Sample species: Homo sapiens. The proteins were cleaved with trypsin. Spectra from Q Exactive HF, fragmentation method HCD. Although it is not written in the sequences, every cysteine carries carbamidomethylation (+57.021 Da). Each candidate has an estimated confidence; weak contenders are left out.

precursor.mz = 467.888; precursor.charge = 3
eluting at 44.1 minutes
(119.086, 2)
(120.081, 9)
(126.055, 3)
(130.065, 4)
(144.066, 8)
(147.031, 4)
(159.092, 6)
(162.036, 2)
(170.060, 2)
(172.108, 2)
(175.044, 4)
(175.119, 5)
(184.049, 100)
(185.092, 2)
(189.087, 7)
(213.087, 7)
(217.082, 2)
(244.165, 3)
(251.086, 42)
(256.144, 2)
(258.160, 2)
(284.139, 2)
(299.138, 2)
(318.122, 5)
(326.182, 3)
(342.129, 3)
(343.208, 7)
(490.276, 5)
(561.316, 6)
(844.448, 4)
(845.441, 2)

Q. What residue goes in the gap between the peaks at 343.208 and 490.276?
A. The step is 147.068; phenylalanine (F) has residue mass 147.068 and matches it.

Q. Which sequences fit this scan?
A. DTPDEPWAFPAR - confident, 99%

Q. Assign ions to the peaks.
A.
120.081 → immonium F
189.087 → a2
343.208 → y3
561.316 → y5
159.092 → immonium W
175.119 → y1
490.276 → y4
844.448 → y7
342.129 → int. PDE
326.182 → y3-NH3
172.108 → y3²⁺
217.082 → b2

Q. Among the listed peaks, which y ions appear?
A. y1, y3, y4, y5 and y7.

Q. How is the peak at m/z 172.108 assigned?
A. m/z 172.108 is identified as y3²⁺, representing the last 3 residues (PAR), charge 2+.

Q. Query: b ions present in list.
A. b2.

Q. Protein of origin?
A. Staphylococcal nuclease domain-containing protein 1 (SND1, Q7KZF4), residues 72 to 83.